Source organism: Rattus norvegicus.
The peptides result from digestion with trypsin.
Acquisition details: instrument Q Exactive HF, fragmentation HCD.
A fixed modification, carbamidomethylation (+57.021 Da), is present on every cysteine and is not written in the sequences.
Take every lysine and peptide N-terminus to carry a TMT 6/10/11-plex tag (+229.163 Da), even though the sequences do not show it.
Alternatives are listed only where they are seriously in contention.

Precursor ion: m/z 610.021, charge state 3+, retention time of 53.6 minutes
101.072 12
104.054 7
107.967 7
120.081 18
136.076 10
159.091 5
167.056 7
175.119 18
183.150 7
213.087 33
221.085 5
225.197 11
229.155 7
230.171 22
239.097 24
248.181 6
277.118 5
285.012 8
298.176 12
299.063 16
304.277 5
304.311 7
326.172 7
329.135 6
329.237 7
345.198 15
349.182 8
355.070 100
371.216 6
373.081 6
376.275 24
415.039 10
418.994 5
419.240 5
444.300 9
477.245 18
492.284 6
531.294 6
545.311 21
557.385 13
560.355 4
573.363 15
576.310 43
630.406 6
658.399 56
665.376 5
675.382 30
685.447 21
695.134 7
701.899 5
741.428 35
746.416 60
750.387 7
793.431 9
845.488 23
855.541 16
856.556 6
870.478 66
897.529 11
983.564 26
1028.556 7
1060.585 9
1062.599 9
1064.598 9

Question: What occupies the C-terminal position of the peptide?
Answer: R (arginine).

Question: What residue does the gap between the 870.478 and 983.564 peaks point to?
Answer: The residue matching the gap of 113.086 is leucine or isoleucine (L/I), residue mass 113.084.

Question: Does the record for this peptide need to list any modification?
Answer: Yes, report deamidation on N1.

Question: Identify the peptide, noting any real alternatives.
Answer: N(+0.98)SLLPDIVAVVQSSR (99%)

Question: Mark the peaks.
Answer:
870.48,b6
746.42,y7
658.40,b4
576.31,y5
675.38,y6
983.56,b7
845.49,y8
230.17,whole tag
545.31,b3
477.25,y4
175.12,y1
345.20,b1
101.07,imm Q
349.18,y3
326.17,int. LPD
630.41,a4